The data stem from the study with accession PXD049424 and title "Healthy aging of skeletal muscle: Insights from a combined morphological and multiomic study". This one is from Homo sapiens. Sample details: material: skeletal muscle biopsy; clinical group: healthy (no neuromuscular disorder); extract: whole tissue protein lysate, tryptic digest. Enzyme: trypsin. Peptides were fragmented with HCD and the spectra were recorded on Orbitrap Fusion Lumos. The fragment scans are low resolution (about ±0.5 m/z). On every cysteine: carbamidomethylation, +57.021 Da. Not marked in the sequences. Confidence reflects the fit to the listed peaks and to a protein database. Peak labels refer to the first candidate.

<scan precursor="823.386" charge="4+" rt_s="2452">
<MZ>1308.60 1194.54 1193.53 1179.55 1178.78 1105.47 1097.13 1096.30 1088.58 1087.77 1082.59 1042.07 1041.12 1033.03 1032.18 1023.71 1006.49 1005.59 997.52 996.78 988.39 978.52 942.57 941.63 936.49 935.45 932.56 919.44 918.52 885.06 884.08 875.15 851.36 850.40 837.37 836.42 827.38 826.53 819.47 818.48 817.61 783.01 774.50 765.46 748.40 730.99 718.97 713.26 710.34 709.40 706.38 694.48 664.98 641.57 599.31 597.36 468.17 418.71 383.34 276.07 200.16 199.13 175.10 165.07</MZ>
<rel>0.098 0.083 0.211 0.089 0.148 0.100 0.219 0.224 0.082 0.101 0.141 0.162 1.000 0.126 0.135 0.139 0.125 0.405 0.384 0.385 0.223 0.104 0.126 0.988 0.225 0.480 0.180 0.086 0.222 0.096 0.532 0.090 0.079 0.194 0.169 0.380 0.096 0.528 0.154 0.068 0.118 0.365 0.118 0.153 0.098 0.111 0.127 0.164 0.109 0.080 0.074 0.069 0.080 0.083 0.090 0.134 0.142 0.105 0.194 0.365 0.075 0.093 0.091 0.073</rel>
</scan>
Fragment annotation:
  175.10 y1
  199.13 a2
  383.34 y3 or b8^2
  597.36 y10^2
  599.31 y5
  713.26 y6
  718.97 y12^2
  748.40 b8-NH3
  765.46 b8
  783.01 y14^2
  826.53 y15^2
  836.42 b9
  837.37 b9+i
  850.40 y7
  851.36 y7+i
  884.08 y16^2
  918.52 b10-NH3
  919.44 b10-NH3+i
  932.56 y17-H2O^2
  935.45 b10
  936.49 b10+i
  941.63 y17^2
  978.52 y8
  1005.59 y18^2
  1041.12 y19^2
  1082.59 b11
  1105.47 y20^2
  1178.78 y21^2
  1193.53 y10
  1194.54 y10+i
  1308.60 y11
Candidate sequences:
* LLGPQNAAAVFQAQDDSGAQDSQQHNSEHAR (99%)
Mods: none
Matched intensity: 63%
Backbone bonds with an ion: 18 of 30
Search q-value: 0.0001
Protein: Myotilin (MYOT, Q9UBF9)
Protein positions: 189-219
Species: Homo sapiens
Residues whose order the peaks leave open: L1-A8, G18-A19, S22-Q23, S27-A30